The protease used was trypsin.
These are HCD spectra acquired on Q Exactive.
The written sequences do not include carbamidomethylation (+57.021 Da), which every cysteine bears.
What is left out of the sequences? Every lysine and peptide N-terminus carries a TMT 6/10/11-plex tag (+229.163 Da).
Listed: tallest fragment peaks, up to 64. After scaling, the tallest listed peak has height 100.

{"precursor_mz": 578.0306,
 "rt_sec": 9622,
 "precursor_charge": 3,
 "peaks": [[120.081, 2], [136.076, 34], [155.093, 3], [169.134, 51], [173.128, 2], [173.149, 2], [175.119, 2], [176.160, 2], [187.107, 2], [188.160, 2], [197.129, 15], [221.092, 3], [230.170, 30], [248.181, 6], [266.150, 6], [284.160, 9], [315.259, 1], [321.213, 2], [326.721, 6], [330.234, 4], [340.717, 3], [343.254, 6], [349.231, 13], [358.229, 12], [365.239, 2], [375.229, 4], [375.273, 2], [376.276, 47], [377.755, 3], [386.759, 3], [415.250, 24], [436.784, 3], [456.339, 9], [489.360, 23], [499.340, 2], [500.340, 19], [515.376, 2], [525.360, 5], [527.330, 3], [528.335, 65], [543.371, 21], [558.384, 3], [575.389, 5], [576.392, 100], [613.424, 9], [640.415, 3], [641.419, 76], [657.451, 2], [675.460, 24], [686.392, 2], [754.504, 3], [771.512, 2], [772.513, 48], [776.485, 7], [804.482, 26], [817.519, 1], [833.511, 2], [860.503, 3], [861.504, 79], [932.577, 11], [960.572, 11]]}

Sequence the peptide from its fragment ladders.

The 3+ precursor at m/z 578.0306 corresponds to a neutral mass of 1731.070 Da.

Beginning at water plus a proton (19.018), read the y ions from the C-terminus:
y1 376.276: +357.258 = K(+229.16)
y2 489.360: +113.084 = L/I
y3 576.392: +87.032 = S
y4 675.460: +99.068 = V
y5 772.513: +97.053 = P
From: last y ion; to: whole peptide (MH+); difference: 959.56 = a gap (residues unknown)

In the b series, reading runs from the N-terminus and begins at a proton (1.007):
b1 358.229: +357.222 = Q with the terminal +229.16
b2 415.250: +57.021 = G
b3 528.335: +113.085 = L/I
b4 641.419: +113.084 = L/I
b5 804.482: +163.063 = Y
b6 861.504: +57.022 = G
b7 960.572: +99.068 = V

Match = QGLLYGVPVSLK, mass (calc.) = 1731.070 Da. The ladders do not distinguish L from I.

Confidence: 0.99
Peaks accounted for: imm Y = 136.076 | int VP-CO = 169.134 | int VS = 187.107 | int VP = 197.129 | int YG = 221.092 | cleaved tag = 230.170 | int PVS-H2O = 266.150 | int PVS = 284.160 | a1 = 330.234 | b1 = 358.229 | y1 = 376.276 | y5-H2O++ = 377.755 | y5++ = 386.759 | b2 = 415.250 | y2 = 489.360 | a3 = 500.340 | b3 = 528.335 | y3-H2O = 558.384 | y3 = 576.392 | a4 = 613.424 | b4 = 641.419 | y4-H2O = 657.451 | y4 = 675.460 | y5-H2O = 754.504 | y5 = 772.513 | a5 = 776.485 | b5 = 804.482 | a6 = 833.511 | b6 = 861.504 | a7 = 932.577 | b7 = 960.572